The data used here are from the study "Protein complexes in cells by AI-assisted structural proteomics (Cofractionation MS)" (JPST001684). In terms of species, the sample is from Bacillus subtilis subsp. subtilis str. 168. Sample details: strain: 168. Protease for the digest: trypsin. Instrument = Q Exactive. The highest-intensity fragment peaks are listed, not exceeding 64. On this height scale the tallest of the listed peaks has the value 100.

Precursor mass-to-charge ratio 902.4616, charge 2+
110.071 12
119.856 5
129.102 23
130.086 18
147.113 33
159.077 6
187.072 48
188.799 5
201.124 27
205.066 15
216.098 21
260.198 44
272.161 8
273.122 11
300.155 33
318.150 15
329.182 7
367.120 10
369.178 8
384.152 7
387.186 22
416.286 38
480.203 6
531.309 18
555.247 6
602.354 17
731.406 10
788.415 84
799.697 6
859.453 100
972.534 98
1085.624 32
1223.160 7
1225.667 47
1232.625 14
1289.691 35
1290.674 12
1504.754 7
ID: GELSQGM[+15.9949]ILAGEADGVLK
Confidence: 99%
Modified residues: oxidation on M7 | Chemical formula: C76H130N20O28S | Theoretical neutral mass: 1802.9084 Da | Intensity explained: 86% | Measured neutral mass: 1802.909 Da
Fragment ions:
110.071 12 ?
119.856 5 ?
129.102 23 y1-H2O
130.086 18 y1-NH3
147.113 33 y1
159.077 6 a2
187.072 48 b2
188.799 5 ?
201.124 27 int. LS
205.066 15 int. GM[+15.9949]
216.098 21 int. SQ
260.198 44 y2
272.161 8 a3
273.122 11 int. SQG
300.155 33 b3
318.150 15 int. GM[+15.9949]I
329.182 7 int. LSQ
367.120 10 ?
369.178 8 b4-H2O
384.152 7 ?
387.186 22 b4
416.286 38 y4
480.203 6 ?
531.309 18 y5
555.247 6 b6-NH3
602.354 17 y6
731.406 10 y7
788.415 84 y8
799.697 6 ?
859.453 100 y9
972.534 98 y10
1085.624 32 y11
1223.160 7 ?
1225.667 47 ?
1232.625 14 ?
1289.691 35 y13
1290.674 12 ?
1504.754 7 y15